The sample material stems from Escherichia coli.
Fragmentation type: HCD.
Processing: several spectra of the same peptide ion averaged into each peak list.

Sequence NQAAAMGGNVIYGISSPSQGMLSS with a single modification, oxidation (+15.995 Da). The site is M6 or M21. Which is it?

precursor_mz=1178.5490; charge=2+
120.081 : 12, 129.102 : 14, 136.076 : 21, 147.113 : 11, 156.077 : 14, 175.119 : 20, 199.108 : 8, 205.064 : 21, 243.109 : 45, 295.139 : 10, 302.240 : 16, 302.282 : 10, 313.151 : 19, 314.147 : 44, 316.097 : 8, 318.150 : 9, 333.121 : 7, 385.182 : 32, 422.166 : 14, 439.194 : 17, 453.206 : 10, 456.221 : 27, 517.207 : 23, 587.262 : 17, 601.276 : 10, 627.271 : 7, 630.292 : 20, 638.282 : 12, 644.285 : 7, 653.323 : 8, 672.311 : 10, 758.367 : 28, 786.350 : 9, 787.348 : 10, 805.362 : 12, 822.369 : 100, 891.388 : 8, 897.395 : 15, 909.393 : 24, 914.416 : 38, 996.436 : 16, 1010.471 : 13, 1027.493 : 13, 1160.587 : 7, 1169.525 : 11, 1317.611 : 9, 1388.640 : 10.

The modification must be on M21, not on M6, to fit y8 at 822.369, y9 at 909.393 and b10 at 914.416. Modification site M21, peptide NQAAAMGGNVIYGISSPSQGM(ox)LSS.

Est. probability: 99%
Ions assigned: 136.076 = immonium Y, 205.064 = internal GM(ox), 243.109 = b2, 295.139 = internal PSQ-H2O, 313.151 = internal PSQ, 314.147 = b3, 318.150 = internal GM(ox)L, 333.121 = internal QGM(ox), 385.182 = b4, 439.194 = b5-NH3, 453.206 = y4, 456.221 = b5, 517.207 = internal PSQGM(ox), 587.262 = b6, 630.292 = internal PSQGM(ox)L, 638.282 = y6, 644.285 = b7, 758.367 = y8-CH4SO, 822.369 = y8, 891.388 = y9-H2O, 897.395 = b10-NH3, 909.393 = y9, 914.416 = b10, 996.436 = y10, 1010.471 = b11-NH3, 1027.493 = b11